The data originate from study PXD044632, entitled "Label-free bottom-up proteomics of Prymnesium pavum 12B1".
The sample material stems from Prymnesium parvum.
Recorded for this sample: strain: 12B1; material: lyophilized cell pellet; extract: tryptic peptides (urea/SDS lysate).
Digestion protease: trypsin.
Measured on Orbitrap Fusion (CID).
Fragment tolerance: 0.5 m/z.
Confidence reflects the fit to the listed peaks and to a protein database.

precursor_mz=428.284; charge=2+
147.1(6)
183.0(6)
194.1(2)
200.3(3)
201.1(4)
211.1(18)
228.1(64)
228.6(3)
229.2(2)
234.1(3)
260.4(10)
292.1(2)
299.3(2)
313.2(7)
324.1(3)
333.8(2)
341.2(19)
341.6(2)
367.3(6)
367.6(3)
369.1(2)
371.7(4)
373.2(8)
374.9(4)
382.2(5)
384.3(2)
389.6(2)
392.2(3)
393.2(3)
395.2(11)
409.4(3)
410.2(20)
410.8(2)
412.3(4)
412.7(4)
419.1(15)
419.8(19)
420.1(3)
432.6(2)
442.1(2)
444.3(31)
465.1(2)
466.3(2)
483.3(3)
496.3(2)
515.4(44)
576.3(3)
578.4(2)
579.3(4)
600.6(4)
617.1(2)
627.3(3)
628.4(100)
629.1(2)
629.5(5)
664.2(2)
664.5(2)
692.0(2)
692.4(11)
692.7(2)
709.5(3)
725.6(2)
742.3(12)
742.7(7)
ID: LNLAALIK
Estimated probability: 99%
Modifications: none | Calculated mass: 854.5589 Da | Intensity explained: 70% | Bonds covered: 7 of 7 | From protein: AB hydrolase-1 domain-containing protein (AB1Y20_004391, A0AB34IW86) | Species: Prymnesium parvum | Observed mass: 854.553 Da
Peak identities:
y1	147.1
b2-NH3	211.1
b2	228.1
y2	260.4
a3	313.2
b3-NH3	324.1
b3	341.2
y3	373.2
b4-NH3	395.2
b4	412.3
precursor-H2O^2	419.1
y4	444.3
b5-NH3	466.3
b5	483.3
y5	515.4
b6-H2O	578.4
b6-NH3	579.3
y6	628.4
b7-NH3	692.4
b7	709.5
y7	742.3